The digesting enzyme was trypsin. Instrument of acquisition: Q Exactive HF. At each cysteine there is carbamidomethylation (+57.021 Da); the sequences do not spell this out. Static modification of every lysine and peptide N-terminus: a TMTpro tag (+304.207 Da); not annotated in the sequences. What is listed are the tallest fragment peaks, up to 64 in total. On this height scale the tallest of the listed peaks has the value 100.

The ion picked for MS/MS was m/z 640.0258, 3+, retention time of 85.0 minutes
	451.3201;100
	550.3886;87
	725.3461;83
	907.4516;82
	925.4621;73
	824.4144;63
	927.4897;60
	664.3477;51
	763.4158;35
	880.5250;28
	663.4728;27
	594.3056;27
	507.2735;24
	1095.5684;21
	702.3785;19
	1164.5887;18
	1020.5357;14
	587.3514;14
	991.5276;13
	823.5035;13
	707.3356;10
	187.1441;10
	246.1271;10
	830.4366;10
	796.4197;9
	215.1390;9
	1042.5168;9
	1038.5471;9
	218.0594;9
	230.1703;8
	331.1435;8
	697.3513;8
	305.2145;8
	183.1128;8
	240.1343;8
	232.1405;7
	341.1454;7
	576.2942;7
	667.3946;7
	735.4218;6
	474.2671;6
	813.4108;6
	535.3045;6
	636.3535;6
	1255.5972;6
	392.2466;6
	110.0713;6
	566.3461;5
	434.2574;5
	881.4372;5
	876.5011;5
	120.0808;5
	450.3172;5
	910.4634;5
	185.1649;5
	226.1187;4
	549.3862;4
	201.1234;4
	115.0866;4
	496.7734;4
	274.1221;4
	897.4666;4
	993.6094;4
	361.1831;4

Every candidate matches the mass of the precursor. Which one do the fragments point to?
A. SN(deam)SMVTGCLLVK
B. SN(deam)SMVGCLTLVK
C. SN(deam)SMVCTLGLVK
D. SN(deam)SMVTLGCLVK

(D)
The matched b and y ions number 11 for A, 10 for B, 9 for C and 15 for D.

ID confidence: almost certain, 99%
Labelled peaks: y1 = 451.32; y2 = 550.39; y3 = 663.47; y4 = 823.50; y5 = 880.53; y6 = 993.61; b1 = 392.25; b2 = 507.27; b3 = 594.31; b4 = 725.35; b5 = 824.41; b6 = 925.46; b7 = 1038.55; b8 = 1095.57; b9 = 1255.60; b3-H2O = 576.29; b4-H2O = 707.34; b6-H2O = 907.45; b7-H2O = 1020.54; a4 = 697.35; a5 = 796.42; a6 = 897.47; internal VT-H2O = 183.11; internal TL-CO = 187.14; internal VT = 201.12; internal TL = 215.14; internal GC = 218.06; internal CL-CO = 246.13; internal CL = 274.12; internal LGC = 331.14; intact tag = 305.21